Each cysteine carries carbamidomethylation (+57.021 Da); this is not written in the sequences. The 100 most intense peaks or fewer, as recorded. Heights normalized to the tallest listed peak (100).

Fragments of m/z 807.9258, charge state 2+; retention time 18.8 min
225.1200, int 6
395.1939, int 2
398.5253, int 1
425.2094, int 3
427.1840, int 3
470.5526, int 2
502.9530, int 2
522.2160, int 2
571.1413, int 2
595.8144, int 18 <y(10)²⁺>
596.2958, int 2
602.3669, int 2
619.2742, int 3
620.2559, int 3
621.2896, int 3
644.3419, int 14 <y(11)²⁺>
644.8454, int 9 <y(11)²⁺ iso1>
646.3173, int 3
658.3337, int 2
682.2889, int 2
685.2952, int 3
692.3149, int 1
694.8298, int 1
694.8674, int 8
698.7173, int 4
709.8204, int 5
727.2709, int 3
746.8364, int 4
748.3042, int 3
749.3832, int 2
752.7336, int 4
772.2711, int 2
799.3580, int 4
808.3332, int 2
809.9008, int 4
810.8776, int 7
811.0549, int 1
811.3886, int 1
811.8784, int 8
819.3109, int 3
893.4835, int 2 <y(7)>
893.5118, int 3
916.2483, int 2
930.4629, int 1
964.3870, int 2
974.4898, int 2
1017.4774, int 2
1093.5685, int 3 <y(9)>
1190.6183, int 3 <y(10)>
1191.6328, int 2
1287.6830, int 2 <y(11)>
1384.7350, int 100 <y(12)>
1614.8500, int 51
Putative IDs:
1. MVPPPEAEKPQHVR (90%)
Calculated mass: 1613.8348 Da | Mass error: +1.4 ppm | Explained intensity: 46% | Bonds covered: 5 of 13 | Measured neutral mass: 1613.837 Da | Order not shown by the fragments: M1-V2, E6-A7, E8-R14

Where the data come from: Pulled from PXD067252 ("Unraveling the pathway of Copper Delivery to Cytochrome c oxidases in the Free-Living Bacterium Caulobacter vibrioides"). The sample under study is from Caulobacter vibrioides NA1000. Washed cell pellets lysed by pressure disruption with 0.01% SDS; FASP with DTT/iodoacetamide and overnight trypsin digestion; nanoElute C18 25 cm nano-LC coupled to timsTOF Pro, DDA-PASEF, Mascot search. The sample: strain: NA1000; material: whole cells. The protein sample was treated with trypsin for digestion. Spectra were acquired on timsTOF Pro.